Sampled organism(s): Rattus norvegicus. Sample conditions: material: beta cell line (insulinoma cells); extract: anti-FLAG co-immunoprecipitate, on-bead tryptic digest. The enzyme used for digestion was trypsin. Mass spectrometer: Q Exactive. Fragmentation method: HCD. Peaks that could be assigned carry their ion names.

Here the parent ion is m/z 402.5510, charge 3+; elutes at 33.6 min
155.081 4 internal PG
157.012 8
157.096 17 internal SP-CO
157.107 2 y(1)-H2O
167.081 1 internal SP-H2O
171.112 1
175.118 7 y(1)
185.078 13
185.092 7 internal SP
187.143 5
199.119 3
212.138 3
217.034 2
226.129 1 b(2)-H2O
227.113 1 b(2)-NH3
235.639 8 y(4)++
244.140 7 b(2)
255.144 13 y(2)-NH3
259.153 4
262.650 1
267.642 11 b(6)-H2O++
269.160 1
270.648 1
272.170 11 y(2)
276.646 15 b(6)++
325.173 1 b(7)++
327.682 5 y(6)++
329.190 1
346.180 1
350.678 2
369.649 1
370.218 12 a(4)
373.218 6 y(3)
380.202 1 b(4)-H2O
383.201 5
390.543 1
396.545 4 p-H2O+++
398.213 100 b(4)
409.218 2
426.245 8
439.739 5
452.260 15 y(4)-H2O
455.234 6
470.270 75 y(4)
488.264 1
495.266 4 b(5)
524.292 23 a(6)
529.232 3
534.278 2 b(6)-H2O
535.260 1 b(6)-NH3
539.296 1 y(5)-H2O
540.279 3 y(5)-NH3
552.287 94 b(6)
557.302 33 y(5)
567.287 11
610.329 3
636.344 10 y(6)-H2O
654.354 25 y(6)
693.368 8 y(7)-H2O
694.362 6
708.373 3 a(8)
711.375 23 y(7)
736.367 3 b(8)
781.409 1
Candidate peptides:
- RSPGPGPSPTPR (secure)
Elemental formula: C51H84N18O16; Monoisotopic mass: 1204.6313 Da; Error: -0.1 ppm; Intensity explained: 85%; Backbone bonds with an ion: 9 of 11; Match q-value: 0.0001; Protein: Calmodulin regulated spectrin-associated protein family, member 3 (Camsap3, A0A8I6AHT4); Organism: Rattus norvegicus; Measured neutral mass: 1204.631 Da